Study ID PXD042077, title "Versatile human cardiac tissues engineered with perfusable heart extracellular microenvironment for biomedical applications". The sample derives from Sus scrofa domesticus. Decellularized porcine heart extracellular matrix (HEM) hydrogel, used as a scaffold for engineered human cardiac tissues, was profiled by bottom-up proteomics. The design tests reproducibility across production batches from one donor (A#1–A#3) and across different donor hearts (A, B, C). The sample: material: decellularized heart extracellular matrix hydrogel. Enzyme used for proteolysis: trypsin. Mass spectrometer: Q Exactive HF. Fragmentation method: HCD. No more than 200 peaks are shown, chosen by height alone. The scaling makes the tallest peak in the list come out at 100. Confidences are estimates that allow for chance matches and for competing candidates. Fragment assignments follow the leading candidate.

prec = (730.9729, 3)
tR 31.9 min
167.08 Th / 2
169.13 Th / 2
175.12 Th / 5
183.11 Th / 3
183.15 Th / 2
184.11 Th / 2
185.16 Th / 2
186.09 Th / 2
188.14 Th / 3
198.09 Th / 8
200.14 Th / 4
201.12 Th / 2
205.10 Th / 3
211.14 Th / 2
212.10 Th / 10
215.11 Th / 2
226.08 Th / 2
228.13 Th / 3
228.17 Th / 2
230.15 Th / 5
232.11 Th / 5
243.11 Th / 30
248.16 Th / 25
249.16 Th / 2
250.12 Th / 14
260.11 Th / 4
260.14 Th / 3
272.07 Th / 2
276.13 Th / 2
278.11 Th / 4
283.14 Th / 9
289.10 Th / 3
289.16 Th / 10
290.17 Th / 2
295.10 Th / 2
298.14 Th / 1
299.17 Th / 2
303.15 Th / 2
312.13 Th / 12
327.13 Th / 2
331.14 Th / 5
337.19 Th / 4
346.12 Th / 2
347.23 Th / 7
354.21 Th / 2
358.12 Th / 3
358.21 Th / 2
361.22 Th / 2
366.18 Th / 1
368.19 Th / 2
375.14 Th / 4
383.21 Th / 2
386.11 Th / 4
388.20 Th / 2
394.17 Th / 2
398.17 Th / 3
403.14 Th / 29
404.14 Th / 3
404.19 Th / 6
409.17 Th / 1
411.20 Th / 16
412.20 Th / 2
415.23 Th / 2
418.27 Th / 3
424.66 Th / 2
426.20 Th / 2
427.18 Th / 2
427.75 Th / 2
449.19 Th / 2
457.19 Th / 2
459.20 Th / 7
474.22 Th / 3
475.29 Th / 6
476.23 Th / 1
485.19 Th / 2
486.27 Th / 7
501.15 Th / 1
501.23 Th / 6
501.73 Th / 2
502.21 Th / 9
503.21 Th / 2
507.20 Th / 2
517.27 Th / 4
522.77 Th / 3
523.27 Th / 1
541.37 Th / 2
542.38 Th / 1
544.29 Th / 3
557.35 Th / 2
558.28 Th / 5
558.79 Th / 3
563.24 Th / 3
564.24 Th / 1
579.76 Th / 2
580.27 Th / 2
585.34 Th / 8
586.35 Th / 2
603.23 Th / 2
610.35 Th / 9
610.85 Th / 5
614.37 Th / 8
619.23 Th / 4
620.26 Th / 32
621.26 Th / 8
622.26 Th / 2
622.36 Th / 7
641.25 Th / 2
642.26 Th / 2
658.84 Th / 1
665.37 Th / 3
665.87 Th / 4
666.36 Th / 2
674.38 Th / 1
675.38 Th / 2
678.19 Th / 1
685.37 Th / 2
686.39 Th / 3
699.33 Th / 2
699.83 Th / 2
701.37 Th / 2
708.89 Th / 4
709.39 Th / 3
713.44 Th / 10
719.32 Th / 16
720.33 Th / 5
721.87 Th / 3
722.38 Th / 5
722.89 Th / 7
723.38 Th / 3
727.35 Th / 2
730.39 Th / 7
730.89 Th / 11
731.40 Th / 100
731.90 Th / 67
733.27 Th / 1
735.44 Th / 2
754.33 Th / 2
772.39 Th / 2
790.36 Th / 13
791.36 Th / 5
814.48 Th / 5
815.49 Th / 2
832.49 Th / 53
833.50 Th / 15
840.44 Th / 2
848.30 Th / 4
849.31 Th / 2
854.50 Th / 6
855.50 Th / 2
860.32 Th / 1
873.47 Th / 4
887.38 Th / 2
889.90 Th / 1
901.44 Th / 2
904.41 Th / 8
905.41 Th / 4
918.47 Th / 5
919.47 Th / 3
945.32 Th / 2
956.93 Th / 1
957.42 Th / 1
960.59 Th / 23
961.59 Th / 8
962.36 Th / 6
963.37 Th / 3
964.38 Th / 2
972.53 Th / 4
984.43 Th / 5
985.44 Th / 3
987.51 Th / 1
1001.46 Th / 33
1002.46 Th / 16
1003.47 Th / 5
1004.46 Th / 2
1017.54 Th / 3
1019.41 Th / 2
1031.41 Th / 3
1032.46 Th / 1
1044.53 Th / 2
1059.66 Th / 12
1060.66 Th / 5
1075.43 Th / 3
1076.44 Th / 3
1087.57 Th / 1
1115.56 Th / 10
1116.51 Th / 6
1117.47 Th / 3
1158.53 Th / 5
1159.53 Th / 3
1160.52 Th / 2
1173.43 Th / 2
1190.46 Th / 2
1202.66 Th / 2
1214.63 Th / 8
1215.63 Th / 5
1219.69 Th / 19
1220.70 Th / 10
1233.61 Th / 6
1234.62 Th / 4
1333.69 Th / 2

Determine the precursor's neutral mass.
A neutral mass of 2189.897 Da follows from (m/z − 1.00728) × 3.

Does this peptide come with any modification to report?
Yes, the peptide is modified: carbamidomethylation on the N-terminus, carbamidomethylation on C2, carbamidomethylation on C4 and carbamidomethylation on C16.

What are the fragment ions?
175.12 -> y1; 289.16 -> y2; 449.19 -> y3; 563.24 -> y4; 620.26 -> y5; 719.32 -> y6; 790.36 -> y7; 904.41 -> y8; 1001.46 -> y9; 501.23 -> y9++; 331.14 -> b2; 459.20 -> b3; 619.23 -> b4; 733.27 -> b5; 848.30 -> b6; 1075.43 -> b8; 1190.46 -> b9; 603.23 -> y5-NH3; 887.38 -> y8-NH3; 984.43 -> y9-NH3; 945.32 -> b7-NH3; 1173.43 -> b9-NH3; 303.15 -> a2; 228.13 -> int AVG; 283.14 -> int PNA; 327.13 -> int DPN; 398.17 -> int DPNA; 403.14 -> int QC[Carbamidomethyl]N; 290.17 -> y2 M+1; 404.14 -> int QC[Carbamidomethyl]N M+1; 501.73 -> y9++ M+1; 564.24 -> y4 M+1; 621.26 -> y5 M+1; 622.26 -> y5 M+2; 720.33 -> y6 M+1; 791.36 -> y7 M+1; 849.31 -> b6 M+1; 905.41 -> y8 M+1; 985.44 -> y9-NH3 M+1; 1002.46 -> y9 M+1; 1003.47 -> y9 M+2; 1004.46 -> y9 M+3; 1076.44 -> b8 M+1

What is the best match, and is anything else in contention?
[Carbamidomethyl]-LC[Carbamidomethyl]QC[Carbamidomethyl]NDNIDPNAVGNC[Carbamidomethyl]NR
Probability: 90%

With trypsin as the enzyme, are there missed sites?
No.